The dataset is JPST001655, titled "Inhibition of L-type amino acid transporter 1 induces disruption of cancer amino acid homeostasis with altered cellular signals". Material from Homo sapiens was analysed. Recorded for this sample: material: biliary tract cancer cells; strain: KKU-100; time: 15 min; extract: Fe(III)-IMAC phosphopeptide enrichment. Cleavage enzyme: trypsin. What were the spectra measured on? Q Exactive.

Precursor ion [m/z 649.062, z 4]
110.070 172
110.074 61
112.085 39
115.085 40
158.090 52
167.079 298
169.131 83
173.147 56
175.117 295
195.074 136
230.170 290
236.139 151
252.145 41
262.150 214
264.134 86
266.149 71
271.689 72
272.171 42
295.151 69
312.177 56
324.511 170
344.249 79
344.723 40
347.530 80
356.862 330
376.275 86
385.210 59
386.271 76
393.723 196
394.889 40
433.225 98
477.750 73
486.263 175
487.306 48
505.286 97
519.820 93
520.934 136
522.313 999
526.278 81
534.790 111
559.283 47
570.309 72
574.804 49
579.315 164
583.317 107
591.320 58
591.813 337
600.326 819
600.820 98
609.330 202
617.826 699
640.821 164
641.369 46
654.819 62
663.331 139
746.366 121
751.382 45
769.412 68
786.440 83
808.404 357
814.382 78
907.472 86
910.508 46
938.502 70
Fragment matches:
y1	175.117
y2	312.177
y4	522.313
y7	751.382
y8	808.404
y9	907.472
b1	386.271
b2^2+	271.689
b4	786.440
b4^2+	393.723
b6^2+	486.263
b6^3+	324.511
b7^2+	534.790
b7^3+	356.862
b8^2+	583.317
b9^2+	663.331
y1-NH3	158.090
y2-NH3	295.151
y4-NH3	505.286
b4-NH3	769.412
b4-NH3^2+	385.210
b6-NH3^2+	477.750
b7-NH3^2+	526.278
b8-NH3^2+	574.804
b9-NH3^2+	654.819
b11-H3PO4^2+	746.366
imm. H	110.070
imm. R-NH3	112.085
cleaved tag	230.170
Suggested sequence: [TMT6plex]-RREDQGPPC[Carbamidomethyl]PS[Phospho]PVGGGDPLHR
Assignment confidence: 99%
Close rivals: -
Calculated mass: 2592.2220 Da
Intensity explained: 48%
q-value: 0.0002
Source protein: Polycystin-2 (PKD2, Q13563)
Residues: 156-176
Order not fixed by the main ion series: E3-D4, Q5-G6, P10-P12, G15-D17, P18-L19